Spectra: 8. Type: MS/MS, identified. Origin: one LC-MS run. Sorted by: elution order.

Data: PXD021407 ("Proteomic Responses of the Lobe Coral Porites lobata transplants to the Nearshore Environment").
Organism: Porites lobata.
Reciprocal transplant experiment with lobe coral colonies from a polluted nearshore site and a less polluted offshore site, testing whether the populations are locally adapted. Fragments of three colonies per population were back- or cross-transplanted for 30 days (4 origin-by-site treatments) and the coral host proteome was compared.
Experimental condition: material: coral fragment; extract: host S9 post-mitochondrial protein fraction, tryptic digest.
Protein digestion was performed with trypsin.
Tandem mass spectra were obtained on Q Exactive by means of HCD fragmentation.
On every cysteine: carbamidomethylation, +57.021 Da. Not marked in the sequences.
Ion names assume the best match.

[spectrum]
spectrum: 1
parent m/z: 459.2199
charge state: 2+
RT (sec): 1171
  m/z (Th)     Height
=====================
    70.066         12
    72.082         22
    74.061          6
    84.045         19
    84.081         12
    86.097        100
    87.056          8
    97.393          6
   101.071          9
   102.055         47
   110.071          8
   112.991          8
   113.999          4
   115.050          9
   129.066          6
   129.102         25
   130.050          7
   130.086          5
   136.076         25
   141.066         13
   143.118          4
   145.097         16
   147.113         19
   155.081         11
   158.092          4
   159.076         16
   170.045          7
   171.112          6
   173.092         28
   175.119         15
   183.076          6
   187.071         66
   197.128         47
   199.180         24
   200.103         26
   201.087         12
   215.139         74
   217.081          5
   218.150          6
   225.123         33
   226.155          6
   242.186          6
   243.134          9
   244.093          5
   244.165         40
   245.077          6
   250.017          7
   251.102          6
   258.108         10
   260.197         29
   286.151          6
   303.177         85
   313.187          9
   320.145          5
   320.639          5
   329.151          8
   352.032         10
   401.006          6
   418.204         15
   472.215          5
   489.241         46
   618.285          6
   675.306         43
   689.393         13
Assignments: y1 175.119, y2 303.177, y3 418.204, y4 489.241, y5 618.285, y6 675.306, b2 243.134, y1-NH3 158.092, y2-NH3 286.151, y4-NH3 472.215, y6-H2O(2+) 329.151, b2-H2O 225.123, a1 102.055, a2 215.139, internal LG-CO 143.118, internal GE-CO 159.076, internal LG 171.112, internal EA-CO 173.092, internal EA-H2O 183.076, internal GE 187.071, internal EA 201.087, internal DQ 244.093, internal GEA 258.108, imm. E-H2O 84.045, imm. L/I 86.097, imm. Q 101.071
Candidates: {"ELGEADQR": "99%"}
Modifications: none; Molecular formula: C36H60N12O16; Backbone bonds with an ion: 6 of 7

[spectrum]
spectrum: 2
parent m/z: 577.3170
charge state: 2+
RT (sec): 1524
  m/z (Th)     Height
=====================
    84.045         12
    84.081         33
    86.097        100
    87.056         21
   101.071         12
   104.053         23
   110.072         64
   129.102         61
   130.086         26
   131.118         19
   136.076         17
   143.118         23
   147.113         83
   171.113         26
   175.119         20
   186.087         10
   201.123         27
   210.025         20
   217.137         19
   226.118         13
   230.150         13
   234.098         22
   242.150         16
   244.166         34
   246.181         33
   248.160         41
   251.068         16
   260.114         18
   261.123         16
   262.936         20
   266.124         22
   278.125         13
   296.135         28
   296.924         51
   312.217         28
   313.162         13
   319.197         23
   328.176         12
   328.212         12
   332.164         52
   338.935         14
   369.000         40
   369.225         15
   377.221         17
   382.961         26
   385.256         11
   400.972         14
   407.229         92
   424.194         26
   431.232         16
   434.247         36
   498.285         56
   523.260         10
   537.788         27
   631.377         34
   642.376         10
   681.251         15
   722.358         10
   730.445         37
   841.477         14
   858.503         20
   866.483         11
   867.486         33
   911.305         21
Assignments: y1 147.113, y2 248.160, y3 319.197, y7 631.377, y8 730.445, y9 858.503, y10(2+) 498.285, b3 296.135, b4 424.194, b5 523.260, b8 722.358, y1-H2O 129.102, y1-NH3 130.086, y2-H2O 230.150, y9-NH3 841.477, b3-H2O 278.125, imm. Q-NH3 84.045, imm. K-NH3 84.081, imm. L/I 86.097, imm. Q 101.071, imm. H 110.072
Candidates: {"GTHQVGAALATK": "90%"}
Modifications: none; Molecular formula: C49H84N16O16; Backbone bonds with an ion: 8 of 11

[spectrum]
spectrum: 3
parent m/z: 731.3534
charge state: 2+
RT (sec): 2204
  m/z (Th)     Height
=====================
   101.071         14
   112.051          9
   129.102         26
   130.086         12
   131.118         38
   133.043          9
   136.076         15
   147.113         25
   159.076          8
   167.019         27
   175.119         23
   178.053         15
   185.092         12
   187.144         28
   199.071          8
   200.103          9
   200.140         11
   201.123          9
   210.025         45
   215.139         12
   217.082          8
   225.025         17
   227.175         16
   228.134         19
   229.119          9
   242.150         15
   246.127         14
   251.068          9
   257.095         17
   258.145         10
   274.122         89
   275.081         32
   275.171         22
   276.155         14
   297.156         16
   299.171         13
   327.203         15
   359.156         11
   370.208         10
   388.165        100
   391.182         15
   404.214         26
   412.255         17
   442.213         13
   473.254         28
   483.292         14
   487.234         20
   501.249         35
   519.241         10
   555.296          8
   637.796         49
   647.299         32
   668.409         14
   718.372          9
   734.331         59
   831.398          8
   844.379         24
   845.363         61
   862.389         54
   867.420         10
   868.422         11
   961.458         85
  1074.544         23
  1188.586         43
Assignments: y1 147.113, y3 275.171, y4 404.214, y5 519.241, y7 647.299, y8 734.331, y9 862.389, y10 961.458, y11 1074.544, y12 1188.586, b2 274.122, b3 388.165, b4 501.249, y1-H2O 129.102, y1-NH3 130.086, y2-H2O 200.140, y2-NH3 201.123, y3-NH3 258.145, y8-NH3(2+) 359.156, y9-H2O 844.379, y9-NH3 845.363, a2 246.127, a4 473.254, internal NL 228.134, internal CN 275.081, internal NLV 327.203, internal CNLV 487.234, imm. Q 101.071, imm. C(cam) 133.043
Candidates: {"ICNLVQSGADEGAK": "99%"}
Modifications: only the fixed ones; Molecular formula: C59H100N18O23S; Backbone bonds with an ion: 10 of 13

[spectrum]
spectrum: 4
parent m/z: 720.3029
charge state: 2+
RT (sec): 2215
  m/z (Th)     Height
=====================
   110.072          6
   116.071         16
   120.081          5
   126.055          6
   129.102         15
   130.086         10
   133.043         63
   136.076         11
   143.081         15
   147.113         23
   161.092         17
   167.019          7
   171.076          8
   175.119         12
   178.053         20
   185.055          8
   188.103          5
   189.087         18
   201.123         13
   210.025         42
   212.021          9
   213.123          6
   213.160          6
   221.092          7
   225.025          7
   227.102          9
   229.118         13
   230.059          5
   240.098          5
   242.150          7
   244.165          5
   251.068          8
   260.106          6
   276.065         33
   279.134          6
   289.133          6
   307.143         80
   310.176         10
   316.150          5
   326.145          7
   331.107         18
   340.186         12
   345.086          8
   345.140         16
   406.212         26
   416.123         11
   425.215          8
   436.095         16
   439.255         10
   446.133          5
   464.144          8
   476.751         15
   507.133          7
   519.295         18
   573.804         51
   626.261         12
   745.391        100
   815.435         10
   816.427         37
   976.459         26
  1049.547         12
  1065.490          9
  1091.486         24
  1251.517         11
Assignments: y1 147.113, y2 307.143, y3 406.212, y4 519.295, y6 745.391, y7 816.427, y8 976.459, y9 1091.486, y10 1251.517, y10(2+) 626.261, b2 189.087, b4 464.144, y1-H2O 129.102, y1-NH3 130.086, y2-H2O 289.133, b2-H2O 171.076, b3-H2O 331.107, b4-H2O 446.133, a2 161.092, internal LV 213.160, internal PE 227.102, internal VC 260.106, internal CD 276.065, internal PEL 340.186, internal CDC 436.095, internal PELV 439.255, internal CDCA 507.133, imm. C(cam) 133.043
Candidates: {"STCDCAPELVCK": "99%"}
Modifications: only the fixed ones; Molecular formula: C56H94N16O22S3; Backbone bonds with an ion: 9 of 11

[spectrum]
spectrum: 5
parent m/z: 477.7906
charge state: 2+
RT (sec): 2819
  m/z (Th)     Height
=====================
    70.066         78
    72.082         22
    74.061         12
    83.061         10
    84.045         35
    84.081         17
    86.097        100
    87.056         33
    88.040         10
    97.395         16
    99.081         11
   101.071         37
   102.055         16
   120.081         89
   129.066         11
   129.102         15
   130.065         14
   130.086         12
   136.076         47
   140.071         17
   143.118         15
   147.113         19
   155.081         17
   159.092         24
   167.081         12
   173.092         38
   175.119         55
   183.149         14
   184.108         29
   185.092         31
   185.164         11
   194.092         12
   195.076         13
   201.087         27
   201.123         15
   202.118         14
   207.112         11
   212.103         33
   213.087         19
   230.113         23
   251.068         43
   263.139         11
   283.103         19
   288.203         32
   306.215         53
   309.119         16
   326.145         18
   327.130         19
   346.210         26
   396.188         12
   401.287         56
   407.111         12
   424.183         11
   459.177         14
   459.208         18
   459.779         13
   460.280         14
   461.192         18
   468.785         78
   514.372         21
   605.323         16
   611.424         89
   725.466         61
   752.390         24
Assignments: y1 175.119, y2 288.203, y3 401.287, y4 514.372, y5 611.424, y5(2+) 306.215, y6 725.466, b2 230.113, b2-H2O 212.103, b2-NH3 213.087, b3-H2O 326.145, b3-NH3 327.130, b4-NH3 424.183, a1 101.071, a2 202.118, precursor-H2O(2+) 468.785, imm. P 70.066, imm. T 74.061, imm. Q-NH3 84.045, imm. L/I 86.097, imm. N 87.056
Candidates: {"QTNPLLIR": "99%"}
Modifications: none; Molecular formula: C42H75N13O12; Backbone bonds with an ion: 6 of 7

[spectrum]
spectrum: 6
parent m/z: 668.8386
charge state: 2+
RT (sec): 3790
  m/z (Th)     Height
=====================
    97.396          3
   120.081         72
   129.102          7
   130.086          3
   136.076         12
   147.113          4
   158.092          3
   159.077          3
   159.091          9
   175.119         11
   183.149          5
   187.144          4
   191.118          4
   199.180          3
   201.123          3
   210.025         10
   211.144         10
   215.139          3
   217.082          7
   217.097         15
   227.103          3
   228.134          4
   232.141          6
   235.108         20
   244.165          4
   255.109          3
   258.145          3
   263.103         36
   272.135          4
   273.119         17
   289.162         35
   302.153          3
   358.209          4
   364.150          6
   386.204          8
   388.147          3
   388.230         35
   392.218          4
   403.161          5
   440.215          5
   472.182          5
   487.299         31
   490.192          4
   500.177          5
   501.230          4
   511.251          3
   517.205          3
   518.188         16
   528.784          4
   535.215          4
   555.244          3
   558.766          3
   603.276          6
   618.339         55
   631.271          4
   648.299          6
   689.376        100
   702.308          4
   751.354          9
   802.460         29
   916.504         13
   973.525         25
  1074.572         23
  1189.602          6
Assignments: y1 175.119, y2 232.141, y3 289.162, y4 388.230, y5 487.299, y6 618.339, y7 689.376, y8 802.460, y9 916.504, y10 973.525, y11 1074.572, y12 1189.602, b2 263.103, b3 364.150, b5 535.215, b6 648.299, y1-NH3 158.092, y3-NH3 272.135, y11-H2O(2+) 528.784, b4-H2O 403.161, b5-H2O 517.205, b5-NH3 518.188, b6-NH3 631.271, b7-NH3 702.308, a2 235.108, internal TG 159.077, internal DT 217.082, internal NL 228.134, internal TGN-H2O 255.109, internal TGN 273.119, internal AMV 302.153, internal TGNL 386.204, internal DTGN 388.147, imm. F 120.081
Candidates: {"FDTGNLAMVVGGR": "99%"}
Modifications: none; Molecular formula: C57H93N17O18S; Backbone bonds with an ion: 12 of 12

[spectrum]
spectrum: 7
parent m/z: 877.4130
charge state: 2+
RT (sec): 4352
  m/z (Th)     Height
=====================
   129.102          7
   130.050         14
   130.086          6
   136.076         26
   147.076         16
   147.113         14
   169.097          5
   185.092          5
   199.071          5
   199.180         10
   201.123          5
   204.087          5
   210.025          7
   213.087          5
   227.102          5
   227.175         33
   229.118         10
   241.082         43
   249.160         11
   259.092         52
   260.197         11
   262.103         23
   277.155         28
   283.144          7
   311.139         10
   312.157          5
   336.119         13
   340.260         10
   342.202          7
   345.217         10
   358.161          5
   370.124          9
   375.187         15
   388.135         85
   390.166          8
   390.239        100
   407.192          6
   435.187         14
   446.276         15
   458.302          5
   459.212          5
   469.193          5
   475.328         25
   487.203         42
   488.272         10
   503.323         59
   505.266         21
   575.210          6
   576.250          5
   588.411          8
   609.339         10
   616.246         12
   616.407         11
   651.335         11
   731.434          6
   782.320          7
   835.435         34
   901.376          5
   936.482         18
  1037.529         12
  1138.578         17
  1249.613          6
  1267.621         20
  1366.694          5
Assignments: y1 147.113, y2 260.197, y3 446.276, y4 609.339, y6 835.435, y7 936.482, y8 1037.529, y9 1138.578, y10 1267.621, y11 1366.694, b1 130.050, b2 259.092, b3 388.135, b4 487.203, b5 616.246, y1-H2O 129.102, y1-NH3 130.086, y10-H2O 1249.613, b2-H2O 241.082, b3-H2O 370.124, b4-H2O 469.193, b8-H2O 901.376, a4 459.212, internal EV-CO 201.123, internal PE 227.102, internal EV 229.118, internal EEV 358.161, internal PEY 390.166, imm. Y 136.076
Candidates: {"[Acetyl]-SEEVETTTPEYWLK": "99%"}
Modifications: acetylation on the N-terminus; Molecular formula: C79H116N16O29; Backbone bonds with an ion: 12 of 13

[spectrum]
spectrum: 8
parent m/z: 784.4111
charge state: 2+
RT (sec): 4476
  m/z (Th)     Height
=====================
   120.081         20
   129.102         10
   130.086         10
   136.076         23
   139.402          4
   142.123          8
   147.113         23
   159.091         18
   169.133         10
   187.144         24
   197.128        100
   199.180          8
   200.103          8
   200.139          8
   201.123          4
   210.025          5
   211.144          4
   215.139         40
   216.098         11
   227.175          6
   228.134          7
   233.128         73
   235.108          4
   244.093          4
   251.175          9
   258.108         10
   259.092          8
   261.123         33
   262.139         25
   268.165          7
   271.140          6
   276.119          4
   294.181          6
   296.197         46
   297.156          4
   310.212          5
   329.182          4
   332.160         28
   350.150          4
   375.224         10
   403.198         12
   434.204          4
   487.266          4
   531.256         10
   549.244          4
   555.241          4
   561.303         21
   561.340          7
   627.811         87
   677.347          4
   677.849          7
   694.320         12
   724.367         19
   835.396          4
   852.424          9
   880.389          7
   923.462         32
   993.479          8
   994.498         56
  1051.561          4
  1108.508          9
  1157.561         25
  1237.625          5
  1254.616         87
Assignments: y1 147.113, y2 262.139, y3 375.224, y4 561.303, y5 724.367, y6 852.424, y7 923.462, y8 994.498, y9 1157.561, y10 1254.616, y10(2+) 627.811, y11(2+) 677.347, b2 215.139, y1-H2O 129.102, y1-NH3 130.086, y6-NH3 835.396, b2-H2O 197.128, b3-H2O 296.197, a2 187.144, internal AQ 200.103, internal TV 201.123, internal PY-CO 233.128, internal YA 235.108, internal PY 261.123, internal AAQ 271.140, internal PYA 332.160, internal YW 350.150, internal PYAA 403.198, internal YAAQ 434.204, internal PYAAQ 531.256, internal AQYW 549.244, internal PYAAQY 694.320, imm. Y 136.076, imm. W 159.091
Candidates: {"LTVPYAAQYWIDK": "99%"}
Modifications: none; Molecular formula: C76H110N16O20; Backbone bonds with an ion: 11 of 12